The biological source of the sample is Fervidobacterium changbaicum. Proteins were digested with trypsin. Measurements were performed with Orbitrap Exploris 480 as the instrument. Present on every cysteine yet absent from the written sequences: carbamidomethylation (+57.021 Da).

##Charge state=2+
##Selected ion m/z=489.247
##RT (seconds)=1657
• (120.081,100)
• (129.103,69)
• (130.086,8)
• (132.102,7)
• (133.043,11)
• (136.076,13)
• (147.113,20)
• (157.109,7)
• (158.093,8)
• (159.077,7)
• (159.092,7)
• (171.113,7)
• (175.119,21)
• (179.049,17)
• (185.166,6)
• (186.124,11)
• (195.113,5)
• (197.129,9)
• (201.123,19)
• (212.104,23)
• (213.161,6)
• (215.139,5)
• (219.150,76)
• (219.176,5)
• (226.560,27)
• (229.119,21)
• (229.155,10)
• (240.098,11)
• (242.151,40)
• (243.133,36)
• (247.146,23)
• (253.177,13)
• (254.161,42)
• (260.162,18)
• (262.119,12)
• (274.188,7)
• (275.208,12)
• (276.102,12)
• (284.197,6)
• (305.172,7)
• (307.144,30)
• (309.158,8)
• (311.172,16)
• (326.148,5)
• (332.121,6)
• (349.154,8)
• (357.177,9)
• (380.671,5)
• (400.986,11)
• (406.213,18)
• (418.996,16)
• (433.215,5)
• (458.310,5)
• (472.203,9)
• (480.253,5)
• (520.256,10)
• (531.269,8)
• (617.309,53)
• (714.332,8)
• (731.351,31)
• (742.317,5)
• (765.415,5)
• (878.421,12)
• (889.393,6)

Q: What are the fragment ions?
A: 147.113 (y1), 307.144 (y2), 406.213 (y3), 520.256 (y4), 617.309 (y5), 309.158 (y5^2), 731.351 (y6), 878.421 (y7), 247.146 (b2), 129.103 (y1-H2O), 130.086 (y1-NH3), 714.332 (y6-NH3), 219.150 (a2), 311.172 (internal PNV), 326.148 (internal NPN), 120.081 (imm. F), 133.043 (imm. C(cam))

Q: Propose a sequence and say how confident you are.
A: VFNPNVCK (99%)

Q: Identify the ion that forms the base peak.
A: You are looking at imm. F at m/z 120.081, which corresponds to the immonium ion of phenylalanine.

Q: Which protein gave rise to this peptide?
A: Transcription termination/antitermination protein NusG (nusG, A0ABX5QQY1), residues 179 to 186.

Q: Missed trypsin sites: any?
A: None.

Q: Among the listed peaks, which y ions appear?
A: y1, y2, y3, y4, y5, y6 and y7.